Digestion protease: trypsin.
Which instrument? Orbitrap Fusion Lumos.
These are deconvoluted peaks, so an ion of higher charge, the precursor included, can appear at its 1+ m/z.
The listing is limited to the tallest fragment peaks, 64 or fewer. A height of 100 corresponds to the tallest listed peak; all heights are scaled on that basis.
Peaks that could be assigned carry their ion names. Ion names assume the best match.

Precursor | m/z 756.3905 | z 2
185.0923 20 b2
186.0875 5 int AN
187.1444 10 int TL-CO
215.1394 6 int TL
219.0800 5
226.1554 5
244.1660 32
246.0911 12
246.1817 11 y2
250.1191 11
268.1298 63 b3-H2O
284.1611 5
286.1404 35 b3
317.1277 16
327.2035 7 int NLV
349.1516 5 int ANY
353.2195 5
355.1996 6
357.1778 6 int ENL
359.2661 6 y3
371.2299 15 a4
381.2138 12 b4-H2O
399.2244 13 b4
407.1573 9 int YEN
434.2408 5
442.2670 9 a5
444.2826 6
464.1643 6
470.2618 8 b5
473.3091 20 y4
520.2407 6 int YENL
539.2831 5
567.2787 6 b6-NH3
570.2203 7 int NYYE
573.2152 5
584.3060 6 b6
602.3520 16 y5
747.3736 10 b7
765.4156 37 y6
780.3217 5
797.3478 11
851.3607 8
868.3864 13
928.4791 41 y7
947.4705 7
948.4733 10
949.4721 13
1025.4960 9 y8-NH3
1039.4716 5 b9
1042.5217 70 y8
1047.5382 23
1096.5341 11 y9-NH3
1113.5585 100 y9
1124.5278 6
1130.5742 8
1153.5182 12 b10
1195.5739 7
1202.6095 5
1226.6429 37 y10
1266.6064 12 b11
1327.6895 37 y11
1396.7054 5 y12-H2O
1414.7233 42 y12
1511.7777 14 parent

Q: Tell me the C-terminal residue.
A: Lysine (K).

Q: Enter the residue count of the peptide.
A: Residues: 13.

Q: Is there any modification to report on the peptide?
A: No, none to report.

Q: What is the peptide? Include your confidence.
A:
* PSTLANYYENLVK | confident

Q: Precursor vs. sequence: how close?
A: That is an error of -0.2 ppm, since the calculated m/z is 756.3907.